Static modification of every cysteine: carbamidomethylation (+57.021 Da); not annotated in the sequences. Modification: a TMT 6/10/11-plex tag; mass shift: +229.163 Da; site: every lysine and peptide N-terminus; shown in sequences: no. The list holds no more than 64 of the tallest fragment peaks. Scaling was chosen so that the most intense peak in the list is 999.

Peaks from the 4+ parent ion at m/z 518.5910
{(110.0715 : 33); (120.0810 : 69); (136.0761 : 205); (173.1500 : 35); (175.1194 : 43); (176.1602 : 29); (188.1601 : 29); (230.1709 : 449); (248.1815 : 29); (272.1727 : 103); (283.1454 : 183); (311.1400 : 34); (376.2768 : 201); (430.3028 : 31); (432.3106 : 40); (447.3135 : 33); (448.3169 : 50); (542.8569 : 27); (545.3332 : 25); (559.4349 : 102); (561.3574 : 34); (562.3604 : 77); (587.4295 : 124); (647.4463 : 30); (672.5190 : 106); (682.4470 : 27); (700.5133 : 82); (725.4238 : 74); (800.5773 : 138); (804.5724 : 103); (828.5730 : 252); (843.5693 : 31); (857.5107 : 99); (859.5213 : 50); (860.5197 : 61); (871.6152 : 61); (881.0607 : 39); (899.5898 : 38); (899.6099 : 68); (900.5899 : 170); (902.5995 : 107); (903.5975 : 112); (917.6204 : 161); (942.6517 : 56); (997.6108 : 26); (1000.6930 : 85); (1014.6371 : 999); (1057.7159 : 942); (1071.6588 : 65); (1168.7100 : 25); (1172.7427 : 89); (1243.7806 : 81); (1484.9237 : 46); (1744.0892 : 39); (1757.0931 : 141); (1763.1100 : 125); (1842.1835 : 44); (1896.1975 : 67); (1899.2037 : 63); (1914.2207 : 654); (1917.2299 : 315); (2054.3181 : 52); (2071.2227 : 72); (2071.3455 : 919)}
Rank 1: KLQAN(deam)GPVAKK (confidence 99%)
Elemental formula: C83[13C]16H171N19[15N]4O23; Theoretical neutral mass: 2070.3336 Da; Mass error: +0.6 ppm; Backbone bonds with an ion: 9 of 10; Protein's organism: Homo sapiens; Neutral mass: 2070.335 Da; Order not shown by the fragments: A9-K10
Interpreted peaks:
cleaved tag: 230.1709
y1: 376.2768
a1: 559.4349
b1: 587.4295
a2: 672.5190
b2: 700.5133
a3: 800.5773
y3: 804.5724
b3: 828.5730
a4: 871.6152
b4: 899.6099
b5-17: 997.6108
y5: 1000.6930
b5: 1014.6371
y6: 1057.7159
b6: 1071.6588
b7: 1168.7100
y7: 1172.7427
y8: 1243.7806
y10: 1484.9237
parent: 2071.3455

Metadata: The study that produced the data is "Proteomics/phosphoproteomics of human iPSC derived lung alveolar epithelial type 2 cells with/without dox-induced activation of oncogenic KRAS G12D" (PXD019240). The sample was obtained from Homo sapiens. The sample: strain: iPSC line with NKX2-1 GFP and SFTPC tdTomato reporters; material: iPSC-derived alveolar epithelial type 2 cells; genotype: doxycycline-inducible KRAS G12D in AAVS1; extract: whole proteome; tmt mix: doxycycline vs vehicle. Peptides were generated by digestion with trypsin. The spectra were recorded on Q Exactive HF-X. Peaks come from MaxQuant's processed lists, in which most multiply charged fragments are given as 1+.